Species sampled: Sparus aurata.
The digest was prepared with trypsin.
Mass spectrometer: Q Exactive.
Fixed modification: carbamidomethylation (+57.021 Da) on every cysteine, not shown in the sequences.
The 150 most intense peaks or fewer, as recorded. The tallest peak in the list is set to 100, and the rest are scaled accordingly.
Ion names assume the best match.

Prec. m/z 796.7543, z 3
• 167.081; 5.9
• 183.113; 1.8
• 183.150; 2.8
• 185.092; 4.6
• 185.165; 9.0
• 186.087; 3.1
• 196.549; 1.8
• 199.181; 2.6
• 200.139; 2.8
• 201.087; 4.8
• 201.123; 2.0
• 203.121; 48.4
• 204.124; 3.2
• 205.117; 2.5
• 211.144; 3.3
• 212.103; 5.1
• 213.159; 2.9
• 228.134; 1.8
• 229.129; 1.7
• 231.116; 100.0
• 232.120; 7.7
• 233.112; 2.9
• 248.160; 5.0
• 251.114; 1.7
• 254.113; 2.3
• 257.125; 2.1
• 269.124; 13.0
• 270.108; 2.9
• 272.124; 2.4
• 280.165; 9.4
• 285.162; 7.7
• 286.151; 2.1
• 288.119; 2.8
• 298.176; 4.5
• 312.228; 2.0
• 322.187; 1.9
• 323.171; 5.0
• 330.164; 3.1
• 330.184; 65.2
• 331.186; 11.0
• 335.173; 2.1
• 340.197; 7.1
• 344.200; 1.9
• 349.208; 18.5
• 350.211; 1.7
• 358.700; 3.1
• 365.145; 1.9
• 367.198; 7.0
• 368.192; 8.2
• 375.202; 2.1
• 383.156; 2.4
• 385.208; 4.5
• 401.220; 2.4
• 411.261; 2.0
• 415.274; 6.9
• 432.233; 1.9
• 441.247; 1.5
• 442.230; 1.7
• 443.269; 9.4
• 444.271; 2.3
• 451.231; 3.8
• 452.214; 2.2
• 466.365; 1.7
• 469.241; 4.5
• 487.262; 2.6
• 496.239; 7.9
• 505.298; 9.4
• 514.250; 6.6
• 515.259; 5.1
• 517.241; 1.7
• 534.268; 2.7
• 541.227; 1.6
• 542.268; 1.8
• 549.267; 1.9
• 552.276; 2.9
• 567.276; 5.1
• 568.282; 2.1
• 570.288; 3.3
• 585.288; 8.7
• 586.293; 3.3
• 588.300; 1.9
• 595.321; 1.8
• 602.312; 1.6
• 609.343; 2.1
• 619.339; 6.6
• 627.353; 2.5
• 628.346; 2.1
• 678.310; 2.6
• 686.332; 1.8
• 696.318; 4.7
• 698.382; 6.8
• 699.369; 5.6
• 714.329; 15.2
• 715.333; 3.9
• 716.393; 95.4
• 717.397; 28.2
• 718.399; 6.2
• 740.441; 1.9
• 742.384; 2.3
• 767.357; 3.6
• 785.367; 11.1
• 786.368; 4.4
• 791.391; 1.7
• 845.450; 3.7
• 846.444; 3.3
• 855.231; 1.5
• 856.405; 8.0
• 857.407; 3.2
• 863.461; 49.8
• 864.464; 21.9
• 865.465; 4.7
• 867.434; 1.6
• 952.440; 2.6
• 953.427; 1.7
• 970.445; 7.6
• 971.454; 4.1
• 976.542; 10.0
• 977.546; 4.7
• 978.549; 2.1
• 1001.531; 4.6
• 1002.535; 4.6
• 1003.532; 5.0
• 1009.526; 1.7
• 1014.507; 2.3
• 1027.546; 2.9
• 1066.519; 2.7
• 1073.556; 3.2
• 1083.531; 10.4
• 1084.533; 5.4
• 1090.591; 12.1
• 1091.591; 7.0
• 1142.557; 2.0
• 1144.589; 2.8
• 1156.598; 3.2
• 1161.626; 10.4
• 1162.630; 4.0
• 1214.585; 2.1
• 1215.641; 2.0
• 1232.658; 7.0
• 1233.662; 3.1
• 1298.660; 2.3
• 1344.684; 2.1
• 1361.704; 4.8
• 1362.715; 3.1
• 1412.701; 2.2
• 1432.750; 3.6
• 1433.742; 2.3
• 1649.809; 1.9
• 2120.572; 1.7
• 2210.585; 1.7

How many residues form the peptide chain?
23 residues.

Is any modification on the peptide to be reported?
No.

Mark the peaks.
  231.12 b2
  716.39 y7
  330.18 b3
  863.46 y8
  203.12 a2
  717.40 y7 13C
  864.46 y8 13C
  349.21 y3
  269.12 int PNG
  1090.59 y10
  331.19 b3 13C
  1161.63 y11
  976.54 y9
  280.17 int IPS-H2O
  505.30 y5
  443.27 b4
  185.17 int VI-CO
  585.29 int PSLSEA
  368.19 int PNGV
  232.12 b2 13C
  1232.66 y12
  1091.59 y10 13C
  415.27 a4
  698.38 y7-H2O
  514.25 int PSLSE
  619.34 y6
  718.40 y7 13C2
  167.08 int PS-H2O
  699.37 y7-NH3
  212.10 int PN
  248.16 y2
  201.09 int EA
  1361.70 y13
  865.47 y8 13C2
  977.55 y9 13C
  185.09 int PS
  469.24 int PNGVT
  385.21 int PSLS
  298.18 int IPS
  1162.63 y11 13C
  845.45 y8-H2O
  1432.75 y14
  211.14 int IP
  570.29 int PNGVTT
  586.29 int PSLSEA 13C
  204.12 a2 13C
  1073.56 y10-NH3
  1156.60 b11
  358.70 y7++
  330.16 int LSE
  1362.72 y13 13C
  1233.66 y12 13C
  186.09 int AN
  1027.55 b10
  270.11 int SEA-H2O
  213.16 int VI
  183.15 int IP-CO
  288.12 int SEA
  200.14 int NL-CO
  1144.59 y11-NH3
  627.35 b6
  272.12 int AEA
  254.11 int AEA-H2O
  1298.66 b13
  1433.74 y14 13C
  444.27 b4 13C
  1412.70 b14
  609.34 b6-H2O
  978.55 y9 13C2
  257.13 int AAN
  375.20 int NLF
  1344.68 y13-NH3
  1215.64 y12-NH3
  411.26 int IPSL
  201.12 int SL
  740.44 b7
  344.20 int MVI
  432.23 y8++
  228.13 int NL
  183.11 int SL-H2O
  350.21 y3 13C
  602.31 y6-NH3

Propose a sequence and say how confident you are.
#1 VMVIPSLSEAEAANLFPNGVTTK: 0.99

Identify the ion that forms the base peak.
m/z 231.116 is assigned as b2, that is, the first 2 residues (VM), charge 1+.

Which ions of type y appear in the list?
y2, y3, y5, y6, y7, y8, y9, y10, y11, y12, y13 and y14.

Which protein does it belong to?
Peroxiredoxin-6 (prdx6, A0A671V7L5), residues 185 to 207.